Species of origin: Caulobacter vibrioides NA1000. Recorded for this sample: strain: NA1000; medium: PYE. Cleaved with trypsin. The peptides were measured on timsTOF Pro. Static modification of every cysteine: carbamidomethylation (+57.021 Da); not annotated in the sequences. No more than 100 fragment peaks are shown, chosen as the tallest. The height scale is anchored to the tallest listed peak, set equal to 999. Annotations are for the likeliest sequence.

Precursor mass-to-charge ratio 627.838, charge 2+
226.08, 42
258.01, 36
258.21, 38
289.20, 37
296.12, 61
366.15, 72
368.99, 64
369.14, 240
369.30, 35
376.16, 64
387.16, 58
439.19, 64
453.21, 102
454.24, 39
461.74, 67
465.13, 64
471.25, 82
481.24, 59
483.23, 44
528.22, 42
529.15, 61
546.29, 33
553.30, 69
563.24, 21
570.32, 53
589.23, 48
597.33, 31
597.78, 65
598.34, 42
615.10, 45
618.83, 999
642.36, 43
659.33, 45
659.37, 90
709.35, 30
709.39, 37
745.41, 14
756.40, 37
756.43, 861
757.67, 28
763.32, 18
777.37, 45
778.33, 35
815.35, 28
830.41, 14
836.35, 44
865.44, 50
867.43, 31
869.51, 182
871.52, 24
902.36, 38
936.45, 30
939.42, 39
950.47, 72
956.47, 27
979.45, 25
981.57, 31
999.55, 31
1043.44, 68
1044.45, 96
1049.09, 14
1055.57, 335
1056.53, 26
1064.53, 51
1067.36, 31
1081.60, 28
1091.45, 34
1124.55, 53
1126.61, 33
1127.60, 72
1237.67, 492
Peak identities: 369.14 is b4-NH3 | 481.24 is b5-H2O | 546.29 is y4 | 618.83 is precursor-H2O^2 | 659.37 is y5 | 709.39 is b7 | 756.43 is y6 | 869.51 is y7 | 1055.57 is y9 | 1126.61 is y10
Peptide call: QAGELPLEEIR (prob. 99%)
PTMs: none
Chemical formula: C54H91N15O19
Bond coverage: 6 of 10
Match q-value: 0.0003
Taxon: Caulobacter vibrioides